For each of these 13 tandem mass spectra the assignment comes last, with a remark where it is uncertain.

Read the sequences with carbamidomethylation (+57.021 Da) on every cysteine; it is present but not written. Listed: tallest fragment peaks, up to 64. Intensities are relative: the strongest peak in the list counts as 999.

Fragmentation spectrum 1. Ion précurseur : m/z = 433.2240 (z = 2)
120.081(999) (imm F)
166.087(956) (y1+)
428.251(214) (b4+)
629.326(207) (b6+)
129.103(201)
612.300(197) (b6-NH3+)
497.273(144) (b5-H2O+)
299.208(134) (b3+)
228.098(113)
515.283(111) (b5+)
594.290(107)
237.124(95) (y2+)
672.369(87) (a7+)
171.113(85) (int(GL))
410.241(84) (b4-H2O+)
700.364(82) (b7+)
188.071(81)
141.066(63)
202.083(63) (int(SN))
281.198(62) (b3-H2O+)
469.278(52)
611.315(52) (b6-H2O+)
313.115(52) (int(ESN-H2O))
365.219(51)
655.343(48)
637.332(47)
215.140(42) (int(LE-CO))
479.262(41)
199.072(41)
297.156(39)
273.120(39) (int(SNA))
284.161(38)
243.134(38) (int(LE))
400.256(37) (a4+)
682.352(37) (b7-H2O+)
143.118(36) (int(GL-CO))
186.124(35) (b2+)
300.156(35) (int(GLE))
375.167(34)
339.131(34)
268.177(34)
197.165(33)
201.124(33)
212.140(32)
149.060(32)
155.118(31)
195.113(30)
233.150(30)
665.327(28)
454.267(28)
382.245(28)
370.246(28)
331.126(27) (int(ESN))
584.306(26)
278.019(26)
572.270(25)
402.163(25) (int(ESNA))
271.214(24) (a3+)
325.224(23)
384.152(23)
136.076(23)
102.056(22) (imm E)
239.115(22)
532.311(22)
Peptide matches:
1) KGLESNAF [secure]
PTMs: none
Bond coverage: 6 of 7
Protein's organism: Caenorhabditis elegans

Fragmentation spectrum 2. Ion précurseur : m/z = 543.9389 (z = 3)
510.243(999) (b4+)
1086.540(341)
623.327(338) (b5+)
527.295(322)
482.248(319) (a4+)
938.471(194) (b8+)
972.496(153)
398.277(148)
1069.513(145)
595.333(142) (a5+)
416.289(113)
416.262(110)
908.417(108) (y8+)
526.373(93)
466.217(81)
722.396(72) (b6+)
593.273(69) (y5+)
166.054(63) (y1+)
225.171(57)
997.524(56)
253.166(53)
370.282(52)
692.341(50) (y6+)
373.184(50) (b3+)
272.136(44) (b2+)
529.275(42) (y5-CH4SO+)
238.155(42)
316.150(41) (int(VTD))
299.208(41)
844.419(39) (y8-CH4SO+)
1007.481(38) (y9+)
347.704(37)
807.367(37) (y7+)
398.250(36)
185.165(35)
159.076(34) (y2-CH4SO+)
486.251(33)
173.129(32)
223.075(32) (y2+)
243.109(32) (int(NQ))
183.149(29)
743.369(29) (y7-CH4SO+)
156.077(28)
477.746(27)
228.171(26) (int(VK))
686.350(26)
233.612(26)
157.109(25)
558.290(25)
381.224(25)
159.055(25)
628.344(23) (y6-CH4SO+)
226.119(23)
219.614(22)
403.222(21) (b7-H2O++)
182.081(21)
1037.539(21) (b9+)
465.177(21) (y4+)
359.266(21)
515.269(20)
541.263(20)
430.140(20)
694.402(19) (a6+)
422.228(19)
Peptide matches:
1) RDTHLVTDVKNQGM[Oxidation] [secure]
PTMs: oxidation on M14
Bond coverage: 11 of 13
Protein's organism: Caenorhabditis elegans

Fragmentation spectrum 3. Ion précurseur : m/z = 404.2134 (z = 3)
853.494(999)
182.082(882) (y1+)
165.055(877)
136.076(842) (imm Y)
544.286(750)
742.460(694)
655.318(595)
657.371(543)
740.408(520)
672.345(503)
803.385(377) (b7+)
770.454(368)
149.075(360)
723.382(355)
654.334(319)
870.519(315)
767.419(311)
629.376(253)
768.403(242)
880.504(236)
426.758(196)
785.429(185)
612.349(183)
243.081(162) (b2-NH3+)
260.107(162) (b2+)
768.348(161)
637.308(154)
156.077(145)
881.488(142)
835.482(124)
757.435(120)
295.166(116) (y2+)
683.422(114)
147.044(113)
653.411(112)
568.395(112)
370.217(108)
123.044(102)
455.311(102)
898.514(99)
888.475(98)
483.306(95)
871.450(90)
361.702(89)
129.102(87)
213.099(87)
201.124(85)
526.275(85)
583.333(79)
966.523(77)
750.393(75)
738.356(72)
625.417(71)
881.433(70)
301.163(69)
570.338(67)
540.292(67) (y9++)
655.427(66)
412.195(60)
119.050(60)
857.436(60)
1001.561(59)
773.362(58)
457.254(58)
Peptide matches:
1) MQSGRKDILY [probable]
PTMs: none
Bond coverage: 5 of 9

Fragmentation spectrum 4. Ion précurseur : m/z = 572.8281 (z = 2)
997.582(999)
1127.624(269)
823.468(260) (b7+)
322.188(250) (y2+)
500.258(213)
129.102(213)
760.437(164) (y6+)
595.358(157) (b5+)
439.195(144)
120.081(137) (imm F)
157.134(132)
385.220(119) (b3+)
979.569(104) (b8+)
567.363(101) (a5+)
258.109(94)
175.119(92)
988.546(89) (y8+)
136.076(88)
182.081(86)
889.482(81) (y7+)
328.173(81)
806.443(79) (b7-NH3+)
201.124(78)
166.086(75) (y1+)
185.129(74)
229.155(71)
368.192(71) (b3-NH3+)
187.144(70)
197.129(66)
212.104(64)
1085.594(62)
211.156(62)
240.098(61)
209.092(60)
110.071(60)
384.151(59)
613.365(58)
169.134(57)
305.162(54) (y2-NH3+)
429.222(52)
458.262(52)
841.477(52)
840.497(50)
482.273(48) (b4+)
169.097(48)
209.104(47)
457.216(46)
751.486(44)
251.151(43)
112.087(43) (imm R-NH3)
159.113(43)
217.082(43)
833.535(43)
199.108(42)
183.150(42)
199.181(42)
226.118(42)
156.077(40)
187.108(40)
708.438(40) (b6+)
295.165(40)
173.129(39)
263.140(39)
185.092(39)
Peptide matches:
1) RVEPIIDRF [secure]
PTMs: none
Bond coverage: 8 of 8
Protein's organism: Caenorhabditis elegans

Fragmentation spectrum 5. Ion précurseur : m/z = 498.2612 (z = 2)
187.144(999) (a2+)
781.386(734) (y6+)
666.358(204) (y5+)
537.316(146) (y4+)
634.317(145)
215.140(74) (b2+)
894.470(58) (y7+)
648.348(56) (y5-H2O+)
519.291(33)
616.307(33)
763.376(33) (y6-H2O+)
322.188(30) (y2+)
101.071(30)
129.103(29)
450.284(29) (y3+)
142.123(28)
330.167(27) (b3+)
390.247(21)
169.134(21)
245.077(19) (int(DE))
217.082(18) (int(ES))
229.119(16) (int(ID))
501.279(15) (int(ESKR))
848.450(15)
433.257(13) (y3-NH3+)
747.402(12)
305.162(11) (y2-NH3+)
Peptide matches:
1) TIDESKRF [secure]
PTMs: none
Bond coverage: 6 of 7
Protein's organism: Caenorhabditis elegans

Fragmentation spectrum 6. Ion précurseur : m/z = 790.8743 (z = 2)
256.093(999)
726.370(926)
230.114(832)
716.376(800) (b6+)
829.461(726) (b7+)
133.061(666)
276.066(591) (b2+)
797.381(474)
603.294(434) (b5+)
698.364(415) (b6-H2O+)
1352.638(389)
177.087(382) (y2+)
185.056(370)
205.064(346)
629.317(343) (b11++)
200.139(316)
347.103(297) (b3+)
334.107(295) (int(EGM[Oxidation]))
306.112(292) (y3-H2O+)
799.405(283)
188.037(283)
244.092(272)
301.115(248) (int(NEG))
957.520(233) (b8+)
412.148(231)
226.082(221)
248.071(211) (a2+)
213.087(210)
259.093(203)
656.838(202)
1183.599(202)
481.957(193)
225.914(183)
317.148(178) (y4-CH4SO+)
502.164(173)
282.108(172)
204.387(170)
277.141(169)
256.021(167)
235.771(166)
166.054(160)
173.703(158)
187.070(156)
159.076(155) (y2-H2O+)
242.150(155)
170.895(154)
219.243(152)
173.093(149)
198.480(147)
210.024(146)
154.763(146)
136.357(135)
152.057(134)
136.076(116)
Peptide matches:
1) DCAKKIIQNEGM[Oxidation]SA [secure]
PTMs: oxidation on M12
Bond coverage: 8 of 13
Protein's organism: Caenorhabditis elegans

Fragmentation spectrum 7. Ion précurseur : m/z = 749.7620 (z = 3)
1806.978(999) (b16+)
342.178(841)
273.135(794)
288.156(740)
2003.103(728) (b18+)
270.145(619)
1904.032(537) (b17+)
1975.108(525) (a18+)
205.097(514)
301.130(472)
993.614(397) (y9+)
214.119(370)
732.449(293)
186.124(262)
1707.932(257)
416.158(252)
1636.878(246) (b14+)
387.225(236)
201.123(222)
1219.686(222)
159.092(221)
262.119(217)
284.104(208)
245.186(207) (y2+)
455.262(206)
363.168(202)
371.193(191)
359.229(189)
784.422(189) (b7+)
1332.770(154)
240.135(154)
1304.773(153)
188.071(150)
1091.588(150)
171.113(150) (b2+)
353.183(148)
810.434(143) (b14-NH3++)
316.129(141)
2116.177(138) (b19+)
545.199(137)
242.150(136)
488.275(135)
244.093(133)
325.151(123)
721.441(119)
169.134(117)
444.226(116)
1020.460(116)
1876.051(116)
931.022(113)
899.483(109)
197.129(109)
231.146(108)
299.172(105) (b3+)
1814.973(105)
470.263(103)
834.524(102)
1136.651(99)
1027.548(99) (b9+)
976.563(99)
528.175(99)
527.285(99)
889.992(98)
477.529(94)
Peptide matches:
1) VAQDEKLKN[Deamidated]NLPERVAPVIL [probable]
2) VAQDEKLKNN[Deamidated]LPERVAPVIL [outside chance]
Too few site-determining ions to place the modification firmly.
PTMs: deamidation on N9
Bond coverage: 10 of 19
Protein's organism: Caenorhabditis elegans

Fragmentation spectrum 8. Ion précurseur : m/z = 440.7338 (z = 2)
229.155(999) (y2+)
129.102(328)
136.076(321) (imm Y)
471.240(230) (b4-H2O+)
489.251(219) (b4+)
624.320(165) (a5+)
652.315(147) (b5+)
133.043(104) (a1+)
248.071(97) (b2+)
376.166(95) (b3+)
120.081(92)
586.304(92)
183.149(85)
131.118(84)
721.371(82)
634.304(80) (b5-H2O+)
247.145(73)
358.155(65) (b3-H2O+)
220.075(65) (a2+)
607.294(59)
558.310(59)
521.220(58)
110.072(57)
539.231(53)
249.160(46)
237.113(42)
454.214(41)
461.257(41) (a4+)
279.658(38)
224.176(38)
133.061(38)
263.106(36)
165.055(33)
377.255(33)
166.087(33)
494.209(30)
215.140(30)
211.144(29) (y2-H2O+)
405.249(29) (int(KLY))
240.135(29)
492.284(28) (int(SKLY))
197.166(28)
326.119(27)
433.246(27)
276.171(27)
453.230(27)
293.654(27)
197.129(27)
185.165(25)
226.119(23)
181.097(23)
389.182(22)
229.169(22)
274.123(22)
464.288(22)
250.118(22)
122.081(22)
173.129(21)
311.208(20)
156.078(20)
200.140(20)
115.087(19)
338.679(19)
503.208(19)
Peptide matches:
1) CSKLYPL [probable]
PTMs: only the fixed ones
Bond coverage: 4 of 6
Protein's organism: Caenorhabditis elegans

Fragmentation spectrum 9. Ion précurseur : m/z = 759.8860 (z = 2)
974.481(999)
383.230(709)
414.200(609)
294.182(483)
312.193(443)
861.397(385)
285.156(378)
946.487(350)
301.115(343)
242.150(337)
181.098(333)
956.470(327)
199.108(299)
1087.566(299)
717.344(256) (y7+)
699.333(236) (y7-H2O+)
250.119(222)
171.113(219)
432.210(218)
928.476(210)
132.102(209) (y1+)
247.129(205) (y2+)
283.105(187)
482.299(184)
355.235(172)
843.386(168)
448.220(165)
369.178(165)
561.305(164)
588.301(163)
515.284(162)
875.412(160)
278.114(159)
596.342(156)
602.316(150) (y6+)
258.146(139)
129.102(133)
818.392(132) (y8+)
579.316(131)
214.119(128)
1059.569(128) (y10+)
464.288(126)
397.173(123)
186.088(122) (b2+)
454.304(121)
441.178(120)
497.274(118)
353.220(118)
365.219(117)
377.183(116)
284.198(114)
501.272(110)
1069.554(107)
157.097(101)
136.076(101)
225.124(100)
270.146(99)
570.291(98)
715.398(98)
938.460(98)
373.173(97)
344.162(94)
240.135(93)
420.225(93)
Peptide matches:
1) ANWSKLTDQLGGDL picked at isotope +1 [favoured]

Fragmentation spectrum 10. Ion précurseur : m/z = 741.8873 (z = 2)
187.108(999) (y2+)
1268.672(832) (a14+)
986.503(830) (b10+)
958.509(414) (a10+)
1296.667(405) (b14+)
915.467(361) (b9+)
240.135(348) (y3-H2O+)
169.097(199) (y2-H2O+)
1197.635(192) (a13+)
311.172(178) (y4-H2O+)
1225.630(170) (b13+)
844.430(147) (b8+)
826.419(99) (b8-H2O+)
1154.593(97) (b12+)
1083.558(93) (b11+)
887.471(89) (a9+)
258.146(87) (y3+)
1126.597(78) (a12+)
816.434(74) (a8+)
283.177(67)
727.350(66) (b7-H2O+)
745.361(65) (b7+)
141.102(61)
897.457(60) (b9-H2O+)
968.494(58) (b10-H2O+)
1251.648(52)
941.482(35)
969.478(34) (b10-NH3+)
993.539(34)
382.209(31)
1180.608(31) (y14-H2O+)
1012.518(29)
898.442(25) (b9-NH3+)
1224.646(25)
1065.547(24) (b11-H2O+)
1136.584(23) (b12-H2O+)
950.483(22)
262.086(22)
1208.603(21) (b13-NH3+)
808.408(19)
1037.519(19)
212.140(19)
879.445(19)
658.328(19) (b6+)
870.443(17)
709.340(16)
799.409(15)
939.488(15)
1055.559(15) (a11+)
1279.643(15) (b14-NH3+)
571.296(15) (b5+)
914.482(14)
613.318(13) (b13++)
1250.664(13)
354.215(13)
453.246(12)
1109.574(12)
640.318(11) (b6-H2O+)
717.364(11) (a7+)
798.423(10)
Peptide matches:
1) RQGQTSSVAAPAAAPA [secure]
PTMs: none
Bond coverage: 10 of 15
Protein's organism: Caenorhabditis elegans

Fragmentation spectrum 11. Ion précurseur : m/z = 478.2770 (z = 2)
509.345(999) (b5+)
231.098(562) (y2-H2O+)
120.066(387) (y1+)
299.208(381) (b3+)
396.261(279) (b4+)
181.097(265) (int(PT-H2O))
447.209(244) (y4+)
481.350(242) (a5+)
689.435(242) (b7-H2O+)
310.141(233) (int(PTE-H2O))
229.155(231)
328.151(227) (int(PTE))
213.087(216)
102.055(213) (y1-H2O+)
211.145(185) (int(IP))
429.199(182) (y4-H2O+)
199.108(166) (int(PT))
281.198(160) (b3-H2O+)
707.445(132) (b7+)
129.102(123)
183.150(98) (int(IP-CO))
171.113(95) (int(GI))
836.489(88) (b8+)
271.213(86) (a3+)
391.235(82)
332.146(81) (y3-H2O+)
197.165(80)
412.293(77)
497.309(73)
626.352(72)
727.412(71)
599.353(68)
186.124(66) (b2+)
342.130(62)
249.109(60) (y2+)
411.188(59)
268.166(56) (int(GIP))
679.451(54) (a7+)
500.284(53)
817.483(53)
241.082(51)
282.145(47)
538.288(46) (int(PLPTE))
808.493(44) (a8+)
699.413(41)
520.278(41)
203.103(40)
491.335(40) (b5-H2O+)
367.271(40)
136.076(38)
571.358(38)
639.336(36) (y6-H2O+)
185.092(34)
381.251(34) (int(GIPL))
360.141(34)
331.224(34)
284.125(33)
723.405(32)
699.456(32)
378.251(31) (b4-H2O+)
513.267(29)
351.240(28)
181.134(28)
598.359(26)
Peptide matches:
1) KGIPLPTET [secure]
PTMs: none
Bond coverage: 6 of 8
Protein's organism: Caenorhabditis elegans

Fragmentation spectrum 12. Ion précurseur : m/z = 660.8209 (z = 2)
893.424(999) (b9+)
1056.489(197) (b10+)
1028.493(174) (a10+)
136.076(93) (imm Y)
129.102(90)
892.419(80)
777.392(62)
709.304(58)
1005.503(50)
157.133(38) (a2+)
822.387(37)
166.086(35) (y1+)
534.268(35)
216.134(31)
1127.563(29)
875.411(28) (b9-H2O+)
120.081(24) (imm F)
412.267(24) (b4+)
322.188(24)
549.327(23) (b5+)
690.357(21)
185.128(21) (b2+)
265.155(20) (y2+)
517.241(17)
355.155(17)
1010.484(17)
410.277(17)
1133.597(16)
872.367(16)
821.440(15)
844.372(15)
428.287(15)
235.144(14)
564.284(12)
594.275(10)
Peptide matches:
1) ALARHGGDDYVF [secure]
PTMs: none
Bond coverage: 6 of 11
Protein's organism: Caenorhabditis elegans

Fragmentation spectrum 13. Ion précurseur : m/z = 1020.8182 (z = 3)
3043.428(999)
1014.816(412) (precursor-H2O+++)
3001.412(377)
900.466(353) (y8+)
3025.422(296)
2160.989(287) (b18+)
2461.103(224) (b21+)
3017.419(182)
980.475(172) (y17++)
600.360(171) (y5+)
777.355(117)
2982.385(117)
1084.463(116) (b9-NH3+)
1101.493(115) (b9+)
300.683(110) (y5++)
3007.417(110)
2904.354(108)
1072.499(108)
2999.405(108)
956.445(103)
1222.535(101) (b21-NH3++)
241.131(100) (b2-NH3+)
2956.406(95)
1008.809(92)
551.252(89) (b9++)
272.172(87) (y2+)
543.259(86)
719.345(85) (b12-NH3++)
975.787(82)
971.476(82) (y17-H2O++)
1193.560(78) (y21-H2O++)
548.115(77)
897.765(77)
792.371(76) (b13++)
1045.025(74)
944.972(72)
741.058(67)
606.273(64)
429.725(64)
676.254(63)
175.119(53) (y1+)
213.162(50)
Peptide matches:
1) TRENREGEEPKQEVSFEDGQDTRAPR [uncertain]

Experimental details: Sampled organism(s): Caenorhabditis elegans. The proteins had been digested by chymotrypsin.